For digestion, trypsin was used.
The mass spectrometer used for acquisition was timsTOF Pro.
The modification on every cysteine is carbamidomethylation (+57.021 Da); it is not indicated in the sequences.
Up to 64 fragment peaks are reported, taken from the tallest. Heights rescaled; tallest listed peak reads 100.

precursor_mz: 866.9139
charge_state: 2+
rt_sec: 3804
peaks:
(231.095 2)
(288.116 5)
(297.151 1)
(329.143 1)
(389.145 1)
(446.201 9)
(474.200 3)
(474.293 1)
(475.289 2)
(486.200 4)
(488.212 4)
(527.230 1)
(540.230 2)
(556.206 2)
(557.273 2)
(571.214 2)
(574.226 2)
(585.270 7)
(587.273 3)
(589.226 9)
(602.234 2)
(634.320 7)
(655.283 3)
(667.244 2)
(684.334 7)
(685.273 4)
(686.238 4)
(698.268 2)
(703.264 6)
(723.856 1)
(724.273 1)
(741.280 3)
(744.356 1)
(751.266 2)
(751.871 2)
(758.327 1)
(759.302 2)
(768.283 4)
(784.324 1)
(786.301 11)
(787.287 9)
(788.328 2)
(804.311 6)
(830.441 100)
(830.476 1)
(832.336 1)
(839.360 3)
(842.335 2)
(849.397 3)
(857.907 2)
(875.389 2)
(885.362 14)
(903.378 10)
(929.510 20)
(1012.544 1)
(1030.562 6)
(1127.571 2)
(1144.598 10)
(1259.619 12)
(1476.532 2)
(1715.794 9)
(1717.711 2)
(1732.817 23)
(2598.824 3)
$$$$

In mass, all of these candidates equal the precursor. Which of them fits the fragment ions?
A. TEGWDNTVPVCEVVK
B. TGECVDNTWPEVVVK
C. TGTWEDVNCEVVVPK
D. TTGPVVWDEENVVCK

Best fit: A

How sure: confident
Ion assignments: {"474.293": "y4", "634.320": "y5", "830.441": "y7", "929.510": "y8", "1030.562": "y9", "1144.598": "y10", "1259.619": "y11", "751.871": "y13 2+", "231.095": "b2", "288.116": "b3", "474.200": "b4", "589.226": "b5", "703.264": "b6", "804.311": "b7", "903.378": "b8", "1012.544": "y9-H2O", "1127.571": "y10-NH3", "571.214": "b5-H2O", "686.238": "b6-NH3", "786.301": "b7-H2O", "787.287": "b7-NH3", "885.362": "b8-H2O", "446.201": "a4", "875.389": "a8", "857.907": "precursor-H2O 2+", "1732.817": "precursor", "389.145": "internal VCE", "486.200": "internal PVCE", "488.212": "internal VCEV", "585.270": "internal PVCEV", "684.334": "internal PVCEVV"}